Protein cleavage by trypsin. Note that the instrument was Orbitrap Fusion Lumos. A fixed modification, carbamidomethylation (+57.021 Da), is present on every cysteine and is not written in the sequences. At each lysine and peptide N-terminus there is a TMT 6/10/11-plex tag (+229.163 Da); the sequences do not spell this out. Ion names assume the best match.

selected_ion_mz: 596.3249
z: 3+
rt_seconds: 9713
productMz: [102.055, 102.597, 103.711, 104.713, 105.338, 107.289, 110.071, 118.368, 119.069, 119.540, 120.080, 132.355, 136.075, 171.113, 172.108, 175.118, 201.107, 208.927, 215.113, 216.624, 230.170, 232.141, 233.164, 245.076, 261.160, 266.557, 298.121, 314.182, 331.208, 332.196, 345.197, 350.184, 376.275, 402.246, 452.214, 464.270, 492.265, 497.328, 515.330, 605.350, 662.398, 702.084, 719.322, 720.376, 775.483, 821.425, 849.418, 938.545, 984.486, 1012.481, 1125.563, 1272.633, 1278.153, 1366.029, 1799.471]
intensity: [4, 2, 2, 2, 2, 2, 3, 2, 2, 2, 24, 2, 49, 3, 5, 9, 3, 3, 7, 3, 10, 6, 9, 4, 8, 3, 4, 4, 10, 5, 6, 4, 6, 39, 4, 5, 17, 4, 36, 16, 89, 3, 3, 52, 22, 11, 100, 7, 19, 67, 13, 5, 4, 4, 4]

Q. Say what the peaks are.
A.
175.12: y1 +R
232.14: y2 +G
331.21: y3 +V
402.25: y4 +A
515.33: y5 +L
662.40: y6 +F
775.48: y7 +I
938.55: y8 +Y
345.20: b1 +D
492.27: b2 +F
605.35: b3 +L
720.38: b4 +D
849.42: b5 +E
1012.48: b6 +Y
1125.56: b7 +I
1272.63: b8 +F
215.11: y2-17
314.18: y3-17
464.27: a2
821.43: a5
984.49: a6
171.11: int AV
233.16: int FL-28
245.08: int DE
261.16: int FL
332.20: int FLA
102.06: imm E
120.08: imm F
136.08: imm Y
230.17: cleaved tag

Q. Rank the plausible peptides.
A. DFLDEYIFLAVGR
Match confidence: near certain

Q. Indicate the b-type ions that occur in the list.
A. b1, b2, b3, b4, b5, b6, b7 and b8.